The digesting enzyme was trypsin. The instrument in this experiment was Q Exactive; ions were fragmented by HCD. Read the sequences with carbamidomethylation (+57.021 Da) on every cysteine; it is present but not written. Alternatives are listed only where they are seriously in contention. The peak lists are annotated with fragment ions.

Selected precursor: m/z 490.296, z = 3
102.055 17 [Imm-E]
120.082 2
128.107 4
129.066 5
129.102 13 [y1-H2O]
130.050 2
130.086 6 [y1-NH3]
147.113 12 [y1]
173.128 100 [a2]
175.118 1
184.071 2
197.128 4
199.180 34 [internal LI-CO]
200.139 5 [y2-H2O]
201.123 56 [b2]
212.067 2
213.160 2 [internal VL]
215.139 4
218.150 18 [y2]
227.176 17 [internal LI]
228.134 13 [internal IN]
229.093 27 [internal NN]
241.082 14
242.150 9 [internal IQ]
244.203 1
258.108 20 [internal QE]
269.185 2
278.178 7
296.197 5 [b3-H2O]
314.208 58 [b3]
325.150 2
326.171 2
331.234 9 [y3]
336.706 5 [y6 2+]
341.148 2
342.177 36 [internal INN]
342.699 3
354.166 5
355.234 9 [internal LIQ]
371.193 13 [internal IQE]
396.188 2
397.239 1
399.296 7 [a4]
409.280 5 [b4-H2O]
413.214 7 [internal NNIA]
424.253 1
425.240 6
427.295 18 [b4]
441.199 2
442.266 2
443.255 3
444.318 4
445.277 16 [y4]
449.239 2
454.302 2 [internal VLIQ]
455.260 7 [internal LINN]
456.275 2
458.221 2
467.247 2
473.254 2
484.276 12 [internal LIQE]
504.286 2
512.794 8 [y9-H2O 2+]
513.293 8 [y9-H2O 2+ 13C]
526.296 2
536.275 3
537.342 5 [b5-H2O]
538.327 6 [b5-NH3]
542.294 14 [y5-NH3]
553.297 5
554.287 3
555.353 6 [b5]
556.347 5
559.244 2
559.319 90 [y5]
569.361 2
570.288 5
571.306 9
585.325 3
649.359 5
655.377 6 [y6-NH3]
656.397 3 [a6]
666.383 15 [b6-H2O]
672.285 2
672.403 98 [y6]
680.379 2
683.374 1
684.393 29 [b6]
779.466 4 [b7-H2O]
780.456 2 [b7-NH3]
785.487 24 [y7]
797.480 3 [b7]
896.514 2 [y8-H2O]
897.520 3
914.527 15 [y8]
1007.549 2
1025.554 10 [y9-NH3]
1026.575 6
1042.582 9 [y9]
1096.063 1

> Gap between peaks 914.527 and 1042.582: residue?
That is a gap of 128.055, so it matches glutamine (Q) (residue mass 128.059).

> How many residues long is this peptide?
It contains 13 residues.

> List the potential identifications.
TVLIQELINNIAK
How sure: 0.99

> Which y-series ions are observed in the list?
y1, y2, y3, y4, y5, y6, y7, y8 and y9.

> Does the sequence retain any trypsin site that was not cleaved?
No site was missed.

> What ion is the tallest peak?
For m/z 173.128, the assignment is a2: the first 2 residues (TV), charge 1+, minus CO.

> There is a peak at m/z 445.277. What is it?
It is y4 at m/z 445.277: the last 4 residues (NIAK), charge 1+.